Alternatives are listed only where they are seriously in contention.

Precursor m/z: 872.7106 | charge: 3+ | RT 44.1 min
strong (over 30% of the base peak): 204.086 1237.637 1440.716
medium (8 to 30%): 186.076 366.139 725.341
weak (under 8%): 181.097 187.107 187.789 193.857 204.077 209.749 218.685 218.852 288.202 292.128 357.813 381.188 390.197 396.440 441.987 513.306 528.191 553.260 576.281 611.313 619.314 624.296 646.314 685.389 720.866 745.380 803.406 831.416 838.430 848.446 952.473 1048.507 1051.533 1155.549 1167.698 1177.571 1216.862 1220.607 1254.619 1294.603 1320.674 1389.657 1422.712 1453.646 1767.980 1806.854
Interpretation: SVVN(+1378.48)ITAYNEK
Match confidence: high
Other possibilities: none in contention
Molecular formula: C106H174N16O59; Matched intensity: 75%; Backbone bonds with an ion: 7 of 10; Organism: Sparus aurata; Observed mass: 2615.110 Da; Residues the ladder does not order: S1-V2, N9-K11
Ion assignments: oxonium HexNAc-H2O (186.076), b(2)+ (187.107), oxonium HexNAc (204.086), oxonium HexHexNAc (366.139), y(3)+ (390.197), b(5)+ (513.306), oxonium Hex2HexNAc (528.191), y(4)+ (553.260), Y0++ (619.314), y(5)+ (624.296), b(7)+ (685.389), Y1++ (720.866), y(6)+ (725.341), b(8)-NH3+ (831.416), y(7)+ (838.430), b(8)+ (848.446), y(8)+ (952.473), y(9)+ (1051.533), Y0+ (1237.637), Y1+ (1440.716)

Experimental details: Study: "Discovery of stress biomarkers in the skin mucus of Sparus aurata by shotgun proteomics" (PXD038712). Taxonomy: Sparus aurata. The sample: material: skin mucus; treatment: hypoxia. Protein cleavage by trypsin. MS used: Q Exactive.